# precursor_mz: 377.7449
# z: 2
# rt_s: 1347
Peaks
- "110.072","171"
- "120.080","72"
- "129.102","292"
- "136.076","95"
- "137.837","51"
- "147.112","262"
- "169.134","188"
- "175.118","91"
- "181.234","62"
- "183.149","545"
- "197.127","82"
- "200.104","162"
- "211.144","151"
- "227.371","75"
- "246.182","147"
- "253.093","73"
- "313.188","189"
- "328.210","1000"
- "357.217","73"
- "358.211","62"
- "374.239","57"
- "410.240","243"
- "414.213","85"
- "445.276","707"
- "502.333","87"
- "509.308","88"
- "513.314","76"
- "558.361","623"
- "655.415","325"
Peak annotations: y1-H2O (129.102); y1 (147.112); a2 (169.134); int(PI-CO) (183.149); b2 (197.127); int(AQ) (200.104); int(PI) (211.144); y2 (246.182); int(IAQ) (313.188); y6²⁺ (328.210); y3-NH3 (357.217); y3 (374.239); int(PIAQ) (410.240); y4 (445.276); b5 (509.308); y5 (558.361); y6 (655.415)
Peptide: VPIAQVK
Estimated confidence: 0.99
Not ruled out: none
Calculated monoisotopic mass: 753.4749 Da | Matched intensity: 84% | Species: Homo sapiens | Observed mass: 753.475 Da

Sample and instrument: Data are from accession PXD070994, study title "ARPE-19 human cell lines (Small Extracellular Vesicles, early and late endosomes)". Organism: Homo sapiens. Experimental condition: strain: ARPE-19; material: small extracellular vesicles. The peptides come from proteins digested with trypsin. The peptides were measured on Q Exactive HF.